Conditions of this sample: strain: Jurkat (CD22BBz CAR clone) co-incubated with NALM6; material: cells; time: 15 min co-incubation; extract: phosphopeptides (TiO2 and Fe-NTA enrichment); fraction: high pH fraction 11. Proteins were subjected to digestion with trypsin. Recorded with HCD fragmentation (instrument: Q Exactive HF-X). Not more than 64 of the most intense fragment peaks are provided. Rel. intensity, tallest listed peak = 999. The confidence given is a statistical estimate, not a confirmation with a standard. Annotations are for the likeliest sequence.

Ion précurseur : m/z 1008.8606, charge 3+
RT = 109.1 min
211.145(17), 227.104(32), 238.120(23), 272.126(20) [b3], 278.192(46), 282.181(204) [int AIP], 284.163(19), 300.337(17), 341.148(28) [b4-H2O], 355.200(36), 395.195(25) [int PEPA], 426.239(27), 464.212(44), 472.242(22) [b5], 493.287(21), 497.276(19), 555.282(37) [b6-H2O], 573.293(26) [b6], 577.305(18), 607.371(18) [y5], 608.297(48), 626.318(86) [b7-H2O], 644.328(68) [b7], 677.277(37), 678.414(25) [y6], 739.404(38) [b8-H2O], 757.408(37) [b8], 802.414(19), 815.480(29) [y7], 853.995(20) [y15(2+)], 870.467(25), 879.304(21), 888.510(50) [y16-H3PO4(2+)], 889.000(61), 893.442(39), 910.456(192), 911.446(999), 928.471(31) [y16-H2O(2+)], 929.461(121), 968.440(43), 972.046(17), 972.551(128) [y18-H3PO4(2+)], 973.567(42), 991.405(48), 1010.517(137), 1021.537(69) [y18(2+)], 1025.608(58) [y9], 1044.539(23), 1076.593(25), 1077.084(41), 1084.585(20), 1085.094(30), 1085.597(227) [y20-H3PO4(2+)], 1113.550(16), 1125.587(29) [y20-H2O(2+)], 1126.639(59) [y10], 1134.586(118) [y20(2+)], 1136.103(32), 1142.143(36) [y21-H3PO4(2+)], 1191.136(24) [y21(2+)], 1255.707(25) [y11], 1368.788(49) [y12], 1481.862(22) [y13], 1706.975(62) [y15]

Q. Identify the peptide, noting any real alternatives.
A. AAESLTAIPEPAS[Phospho]PQLLETPIHASQIQK[Label:2H(4)] (prob. 0.99)

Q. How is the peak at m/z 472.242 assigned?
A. What appears at m/z 472.242 is b5, namely the first 5 residues (AAESL), charge 1+.

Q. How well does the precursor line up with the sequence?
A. From the calculated m/z, 1008.8579, an error of +2.7 ppm follows.

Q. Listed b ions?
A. b3, b5, b6, b7 and b8.